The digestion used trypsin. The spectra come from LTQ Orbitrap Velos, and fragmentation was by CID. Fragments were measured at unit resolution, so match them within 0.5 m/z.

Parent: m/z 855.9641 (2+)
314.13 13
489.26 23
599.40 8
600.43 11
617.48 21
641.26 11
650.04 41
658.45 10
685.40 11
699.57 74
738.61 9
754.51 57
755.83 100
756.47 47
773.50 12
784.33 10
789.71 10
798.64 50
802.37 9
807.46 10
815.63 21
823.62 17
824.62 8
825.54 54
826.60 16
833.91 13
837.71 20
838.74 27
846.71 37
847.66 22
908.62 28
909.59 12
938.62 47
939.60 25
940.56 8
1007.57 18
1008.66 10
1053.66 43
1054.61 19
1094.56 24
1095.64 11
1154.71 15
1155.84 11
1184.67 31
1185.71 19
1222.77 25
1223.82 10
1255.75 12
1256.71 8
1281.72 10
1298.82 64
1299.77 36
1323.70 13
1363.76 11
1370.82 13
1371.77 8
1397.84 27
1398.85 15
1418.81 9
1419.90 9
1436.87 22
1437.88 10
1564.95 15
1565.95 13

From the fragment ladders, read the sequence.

Precursor record: m/z 855.9641 | charge 2+ | neutral mass 1709.914 Da.

For the y series, read from the C-terminus and start from water plus a proton (19.018):
y? 489.26: +470.24 = residues left unassigned
y? 617.48: +128.22 = K/Q
y? 754.51: +137.03 = H
y? 825.54: +71.03 = A
y? 938.62: +113.08 = L/I
y? 1053.66: +115.04 = D
y? 1184.67: +131.01 = M
y? 1298.82: +114.15 = N
y? 1397.84: +99.02 = V
Difference between MH+ and the last y ion: 313.08 = residues left unassigned

b series from the N-terminal end, starting value H+ (1.007):
b? 658.45: +657.44 = residues left unassigned
b? 773.50: +115.05 = D
b? 1094.56: +321.06 = residues left unassigned
b? 1222.77: +128.21 = K/Q
b? 1323.70: +100.93 = T
b? 1436.87: +113.17 = L/I
b? 1564.95: +128.08 = K/Q
Gap from the last b ion to MH+ - H2O: 127.96 = K/Q

Partial sequence: [gap 313.08]VNMDLAH(K/Q)TL(K/Q)(K/Q). L = Leu or Ile.

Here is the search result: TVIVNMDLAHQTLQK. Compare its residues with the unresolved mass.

TVI weighs 313.200, for the gap of 313.08.
Peptide mass: 1709.913 Da (calculated).

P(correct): 99%
Peak labels:
mz,ion
489.26,y4
599.40,y5-18
600.43,y5-17
617.48,y5
650.04,y11^2
658.45,b6
699.57,y12^2
754.51,y6
755.83,y13^2
773.50,b7
825.54,y7
826.60,y7 isotope
846.71,precursor-18^2
938.62,y8
1053.66,y9
1054.61,y9 isotope
1094.56,b10
1095.64,b10 isotope
1184.67,y10
1185.71,y10 isotope
1222.77,b11
1223.82,b11 isotope
1281.72,y11-17
1298.82,y11
1299.77,y11 isotope
1323.70,b12
1397.84,y12
1398.85,y12 isotope
1418.81,b13-18
1419.90,b13-17
1436.87,b13
1437.88,b13 isotope
1564.95,b14
1565.95,b14 isotope